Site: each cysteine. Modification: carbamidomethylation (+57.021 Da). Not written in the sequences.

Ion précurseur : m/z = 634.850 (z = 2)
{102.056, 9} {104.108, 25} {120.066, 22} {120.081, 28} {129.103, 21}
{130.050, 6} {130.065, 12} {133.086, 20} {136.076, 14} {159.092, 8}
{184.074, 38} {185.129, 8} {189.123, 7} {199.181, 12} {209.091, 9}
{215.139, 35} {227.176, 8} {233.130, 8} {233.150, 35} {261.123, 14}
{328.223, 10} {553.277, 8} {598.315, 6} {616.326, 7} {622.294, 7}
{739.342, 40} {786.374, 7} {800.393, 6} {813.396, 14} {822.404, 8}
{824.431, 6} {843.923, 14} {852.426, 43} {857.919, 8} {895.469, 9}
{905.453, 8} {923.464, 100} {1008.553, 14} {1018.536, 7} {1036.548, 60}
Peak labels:
y1-H2O	102.056
y1	120.066
imm. F	120.081
imm. Y	136.076
int LA	185.129
int LL-CO	199.181
y2-H2O	215.139
int LL	227.176
y2	233.150
y3-H2O	328.223
b5	553.277
b7	739.342
a8	824.431
b8	852.426
a9	895.469
b9-H2O	905.453
b9	923.464
a10	1008.553
b10-H2O	1018.536
b10	1036.548
Candidate peptides: {"KGGYFGELALLT": "99%"}
Elemental formula: C60H93N13O17
Explained intensity: 66%
Backbone bonds with an ion: 6 of 11
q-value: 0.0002
Measured neutral mass: 1267.685 Da

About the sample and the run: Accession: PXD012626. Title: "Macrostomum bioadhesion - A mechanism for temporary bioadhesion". The material is from Macrostomum lignano. Conditions of this sample: strain: DV1; material: tail tissue; extract: deglycosylated. Enzyme used for proteolysis: Lys-N. MS/MS on Q Exactive, fragmentation by HCD.